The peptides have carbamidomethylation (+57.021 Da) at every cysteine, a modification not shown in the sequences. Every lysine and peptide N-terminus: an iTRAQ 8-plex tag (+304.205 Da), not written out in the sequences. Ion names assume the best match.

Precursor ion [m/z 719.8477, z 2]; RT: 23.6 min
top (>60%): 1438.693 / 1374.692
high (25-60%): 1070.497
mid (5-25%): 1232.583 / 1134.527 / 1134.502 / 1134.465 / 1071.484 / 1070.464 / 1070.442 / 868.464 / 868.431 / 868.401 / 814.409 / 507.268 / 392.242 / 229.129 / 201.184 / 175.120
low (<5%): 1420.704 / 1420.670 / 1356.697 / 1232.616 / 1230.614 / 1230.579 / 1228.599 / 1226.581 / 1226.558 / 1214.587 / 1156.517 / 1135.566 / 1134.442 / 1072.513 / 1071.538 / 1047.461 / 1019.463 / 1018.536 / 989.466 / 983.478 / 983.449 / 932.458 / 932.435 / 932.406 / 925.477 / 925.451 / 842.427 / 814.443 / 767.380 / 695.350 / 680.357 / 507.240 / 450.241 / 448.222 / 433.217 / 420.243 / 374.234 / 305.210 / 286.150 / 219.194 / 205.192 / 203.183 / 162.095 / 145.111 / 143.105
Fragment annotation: y1 175.12, y3 450.24, y7 932.44, y8 1047.46, b1 392.24, b2 507.27, b4 695.35, b5 842.43, b6 989.47, y2-NH3 286.15, y3-NH3 433.22, y5-CH4SO 680.36, y7-CH4SO 868.43, p 1438.69
Proposed sequence: SDTSFM[Oxidation]FQR
Reliability: high
Calculated monoisotopic mass: 1437.6865 Da; Error: -3.9 ppm; Matched intensity: 35%; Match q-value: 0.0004; From protein: Annexin (ANXA5, A0ABI7ZFW7); Position in protein: 163-171

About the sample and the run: The specimen is from Felis catus. Sample details: time: 7 days post-infection. Digestion of the proteins employed trypsin. Mass spectrometer used: TripleTOF 5600.